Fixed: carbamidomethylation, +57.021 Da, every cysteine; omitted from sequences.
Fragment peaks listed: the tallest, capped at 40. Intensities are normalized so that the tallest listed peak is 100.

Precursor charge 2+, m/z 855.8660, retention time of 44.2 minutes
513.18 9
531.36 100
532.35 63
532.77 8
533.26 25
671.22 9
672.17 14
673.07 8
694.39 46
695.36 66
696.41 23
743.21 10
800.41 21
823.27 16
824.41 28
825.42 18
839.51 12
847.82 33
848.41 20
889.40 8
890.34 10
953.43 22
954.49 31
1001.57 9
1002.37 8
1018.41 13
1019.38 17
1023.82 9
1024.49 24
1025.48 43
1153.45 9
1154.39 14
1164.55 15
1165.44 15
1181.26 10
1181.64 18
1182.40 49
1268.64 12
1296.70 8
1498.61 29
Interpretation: ITDDNEAEEYPDATK (highly likely, 90%)
Mods: none; Theoretical neutral mass: 1709.7268 Da; Matched intensity: 23%; Cleavages seen: 3 of 14; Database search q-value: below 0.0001; From protein: Uncharacterized protein (AB1Y20_006577, A0AB34IY60); Organism: Prymnesium parvum; Measured neutral mass: 1709.717 Da
Ions assigned: 531.36 = y5, 671.22 = b6-NH3, 694.39 = y6, 823.27 = y7, 847.82 = prec-NH3++

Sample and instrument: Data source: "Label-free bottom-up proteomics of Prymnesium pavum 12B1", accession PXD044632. In terms of species, the sample is from Prymnesium parvum. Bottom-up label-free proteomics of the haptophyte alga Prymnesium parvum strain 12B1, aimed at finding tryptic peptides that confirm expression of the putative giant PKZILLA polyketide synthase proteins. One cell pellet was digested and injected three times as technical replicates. Sample conditions: strain: 12B1; material: lyophilized cell pellet; extract: tryptic peptides (urea/SDS lysate). Enzymatic digestion was performed using trypsin. For these measurements the instrument was Orbitrap Fusion and fragmentation was done by CID. Low-resolution MS/MS; allow 0.5 m/z on fragment masses.